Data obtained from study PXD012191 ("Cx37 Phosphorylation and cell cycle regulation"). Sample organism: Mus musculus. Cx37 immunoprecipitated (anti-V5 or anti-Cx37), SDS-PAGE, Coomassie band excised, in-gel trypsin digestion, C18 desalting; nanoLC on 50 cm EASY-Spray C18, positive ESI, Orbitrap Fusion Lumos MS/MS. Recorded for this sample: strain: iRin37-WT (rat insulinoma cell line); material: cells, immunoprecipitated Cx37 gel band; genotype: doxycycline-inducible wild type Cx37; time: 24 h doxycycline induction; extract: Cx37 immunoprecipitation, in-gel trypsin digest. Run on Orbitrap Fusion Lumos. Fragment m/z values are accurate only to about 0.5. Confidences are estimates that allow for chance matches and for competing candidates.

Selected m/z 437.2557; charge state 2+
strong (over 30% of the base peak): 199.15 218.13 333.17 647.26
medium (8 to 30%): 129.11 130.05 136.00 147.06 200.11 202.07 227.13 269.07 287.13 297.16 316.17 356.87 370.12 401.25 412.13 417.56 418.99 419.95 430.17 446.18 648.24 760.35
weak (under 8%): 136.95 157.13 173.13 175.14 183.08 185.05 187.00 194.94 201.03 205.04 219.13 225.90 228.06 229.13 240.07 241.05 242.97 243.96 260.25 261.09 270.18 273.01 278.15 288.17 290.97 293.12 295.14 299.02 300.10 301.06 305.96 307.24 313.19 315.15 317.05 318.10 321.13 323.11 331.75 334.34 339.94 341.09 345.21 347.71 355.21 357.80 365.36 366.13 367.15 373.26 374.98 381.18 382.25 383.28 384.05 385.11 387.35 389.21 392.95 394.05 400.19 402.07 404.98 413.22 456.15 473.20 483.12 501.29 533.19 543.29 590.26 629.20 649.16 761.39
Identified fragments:
147.06 y1
218.13 y2
333.17 y3
590.26 y5
760.35 y7
129.11 y1-18
315.15 y3-18
316.17 y3-17
761.39 y7 isotope
Possible identities:
1. IVAK(ac)SDAK [favoured, 75%]
2. (ac)-IVAKSDAK [outside chance, 20%]
Observed mass: 872.497 Da